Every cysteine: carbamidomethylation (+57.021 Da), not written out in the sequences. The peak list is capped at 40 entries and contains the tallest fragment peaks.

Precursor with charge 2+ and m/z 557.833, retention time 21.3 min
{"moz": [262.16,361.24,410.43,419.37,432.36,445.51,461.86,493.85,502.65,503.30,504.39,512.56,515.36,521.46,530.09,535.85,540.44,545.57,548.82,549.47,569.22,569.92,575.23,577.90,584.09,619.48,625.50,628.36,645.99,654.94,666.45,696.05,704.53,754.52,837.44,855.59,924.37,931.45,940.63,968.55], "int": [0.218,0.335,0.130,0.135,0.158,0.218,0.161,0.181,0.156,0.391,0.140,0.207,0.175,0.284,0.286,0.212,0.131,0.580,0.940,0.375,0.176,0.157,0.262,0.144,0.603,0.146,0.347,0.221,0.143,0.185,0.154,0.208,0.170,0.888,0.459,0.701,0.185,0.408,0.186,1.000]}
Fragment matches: 361.24: y3; 512.56: b4; 548.82: precursor-H2O^2+; 625.50: b5; 754.52: b6; 855.59: b7; 940.63: y8-H2O or a8; 968.55: b8
Proposed sequence: RQNLLETIK
How sure: very high, 99%
Other contenders: none
Mods: none
Calculated mass: 1113.6506 Da
Order not fixed by the main ion series: R1-L4

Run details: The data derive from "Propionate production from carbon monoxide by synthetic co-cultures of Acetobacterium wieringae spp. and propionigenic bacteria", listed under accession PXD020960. Organisms in this study: Acetobacterium wieringae and Anaerotignum neopropionicum DSM 3847. Conditions of this sample: strain: Acetobacterium wieringae strain JM + Anaerotignum neopropionicum DSM 3847; material: cell pellet; treatment: carbon monoxide with 20 mM acetate; medium: basal medium with 1 mM formate, 0.1 g/L yeast extract, 20 mM acetate, CO/N2/CO2 (50:30:20) headspace; time: day 4; extract: SDS lysate, in-gel trypsin digest; fraction: gel slice 1. The proteins had been digested by trypsin. Measured on LTQ Orbitrap (CID). MS2 resolution: low (0.5 m/z tolerance).